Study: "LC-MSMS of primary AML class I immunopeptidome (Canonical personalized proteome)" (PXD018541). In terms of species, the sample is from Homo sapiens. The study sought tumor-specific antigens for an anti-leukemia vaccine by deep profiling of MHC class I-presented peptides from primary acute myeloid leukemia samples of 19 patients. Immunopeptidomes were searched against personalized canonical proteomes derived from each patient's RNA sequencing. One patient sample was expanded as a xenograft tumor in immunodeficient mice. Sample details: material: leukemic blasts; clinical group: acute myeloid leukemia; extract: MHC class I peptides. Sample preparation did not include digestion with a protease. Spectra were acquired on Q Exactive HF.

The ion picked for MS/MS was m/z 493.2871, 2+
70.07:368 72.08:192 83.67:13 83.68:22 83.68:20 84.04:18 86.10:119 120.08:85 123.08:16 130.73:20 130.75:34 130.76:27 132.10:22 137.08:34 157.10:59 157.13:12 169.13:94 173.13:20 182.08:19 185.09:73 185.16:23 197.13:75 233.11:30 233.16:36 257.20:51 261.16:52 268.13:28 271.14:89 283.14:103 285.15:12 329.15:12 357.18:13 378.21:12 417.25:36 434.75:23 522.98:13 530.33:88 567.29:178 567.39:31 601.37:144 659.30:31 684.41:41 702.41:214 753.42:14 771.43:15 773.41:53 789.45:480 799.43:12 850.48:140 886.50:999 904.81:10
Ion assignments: 886.50 = y8, 789.45 = y7, 70.07 = imm. P, 702.41 = y6, 72.08 = imm. V, 601.37 = y5, 86.10 = imm. L/I, 169.13 = a2, 530.33 = y4, 197.13 = b2, 185.09 = internal-PS, 157.10 = internal-PS-CO, 684.41 = y6-H2O, 417.25 = y3, 434.75 = y8-H2O 2+, 132.10 = y1, 84.04 = imm. E-H2O, 771.43 = y7-H2O, 357.18 = internal-PSTA
Suggested sequence: VPSTAIREI (high)
Mods: none
Molecular formula: C43H76N12O14
Monoisotopic mass: 984.5604 Da
Bond coverage: 7 of 8